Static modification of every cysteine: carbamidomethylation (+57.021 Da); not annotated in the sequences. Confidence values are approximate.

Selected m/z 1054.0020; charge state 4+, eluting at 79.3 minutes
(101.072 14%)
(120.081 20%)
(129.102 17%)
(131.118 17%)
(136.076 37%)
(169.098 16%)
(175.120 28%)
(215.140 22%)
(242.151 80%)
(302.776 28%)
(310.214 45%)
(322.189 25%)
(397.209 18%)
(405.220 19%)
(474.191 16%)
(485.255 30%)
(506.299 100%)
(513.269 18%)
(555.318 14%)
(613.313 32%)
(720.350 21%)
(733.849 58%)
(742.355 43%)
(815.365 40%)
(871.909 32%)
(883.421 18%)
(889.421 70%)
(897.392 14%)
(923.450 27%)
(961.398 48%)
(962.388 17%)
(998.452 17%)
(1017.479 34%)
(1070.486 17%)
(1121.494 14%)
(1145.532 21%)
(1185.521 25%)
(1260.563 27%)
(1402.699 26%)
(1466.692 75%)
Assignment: LTIVDTPGFGDAVNNFECWKPITDYVDQQFEQYFR, fairly confident
Explained intensity: 36% | Bonds covered: 10 of 34 | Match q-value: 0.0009 | Order taken from the database: L1-T2, I3-V26
Peak assignments: 101.07 = Imm-Q | 120.08 = Imm-F | 136.08 = Imm-Y | 175.12 = y1 | 215.14 = b2 | 310.21 = b3-H2O | 322.19 = y2 | 485.26 = y3 | 613.31 = y4 | 742.36 = y5 | 889.42 = y6 | 1017.48 = y7 | 1145.53 = y8 | 1260.56 = y9
Further peaks fit a co-eluting peptide: LQYSLDYDFQNNQLLVGIIQAAELPALDM(+15.99)GGTSDPYVK, charge 4, m/z 1054.78; its peaks: 242.15 = b2 | 506.30 = y4 | 883.42 = b7 | 923.45 = y9 | 998.45 = b8 | 1070.49 = y10 | 1185.52 = y11 | 1466.69 = y14

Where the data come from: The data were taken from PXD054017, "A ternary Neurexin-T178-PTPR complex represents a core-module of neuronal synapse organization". Species in the dataset: Mus musculus and Rattus norvegicus. Digestion of the proteins employed trypsin. Fragmentation used: HCD.